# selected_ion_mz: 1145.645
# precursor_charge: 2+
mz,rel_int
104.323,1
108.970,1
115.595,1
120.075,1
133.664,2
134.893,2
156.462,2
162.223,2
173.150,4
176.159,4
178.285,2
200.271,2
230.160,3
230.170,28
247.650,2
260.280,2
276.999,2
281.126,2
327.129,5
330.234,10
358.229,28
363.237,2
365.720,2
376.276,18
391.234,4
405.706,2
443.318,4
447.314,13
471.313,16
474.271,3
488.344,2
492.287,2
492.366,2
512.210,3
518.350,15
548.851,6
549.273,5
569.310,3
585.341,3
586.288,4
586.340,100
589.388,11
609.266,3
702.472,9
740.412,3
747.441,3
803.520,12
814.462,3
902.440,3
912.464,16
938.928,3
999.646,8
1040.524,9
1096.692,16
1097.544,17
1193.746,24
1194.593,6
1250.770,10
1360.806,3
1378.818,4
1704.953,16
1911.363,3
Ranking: {"[+229.1629]-QLDPGGDQGPPPVTLAAAK[+229.1629]": 0.99}
PTMs: a TMT 6/10/11-plex tag on the N-terminus and a TMT 6/10/11-plex tag on K19
Formula: C96[13C]8H170N24[15N]2O31
Matched intensity: 84%
Measured neutral mass: 2289.275 Da
Stretches of unproven order: P4-G5, G6-D7, P12-V13
Annotated peaks: 376.28 = y1 +K[+229.1629], 447.31 = y2 +A, 518.35 = y3 +A, 589.39 = y4 +A, 702.47 = y5 +L, 803.52 = y6 +T, 999.65 = y8 +PV, 1096.69 = y9 +P, 548.85 = y9++, 1193.75 = y10 +P, 1250.77 = y11 +G, 1378.82 = y12 +Q, 1704.95 = y16, 358.23 = b1 +[+229.1629]-Q, 471.31 = b2 +L, 586.34 = b3 +D, 740.41 = b5 +PG, 912.46 = b7 +GD, 1040.52 = b8 +Q, 1097.54 = b9 +G, 1194.59 = b10 +P, 1360.81 = y12-H2O, 569.31 = b3-NH3, 330.23 = a1, 443.32 = a2, 327.13 = int. DPGG, 391.23 = int. PPPV, 512.21 = int. PGGDQG, 230.17 = whole tag

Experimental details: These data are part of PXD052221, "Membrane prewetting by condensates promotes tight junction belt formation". Origin (species): Canis lupus familiaris. Sample conditions: strain: MDCK-II. Digest: trypsin. Acquisition instrument: Orbitrap Fusion Lumos.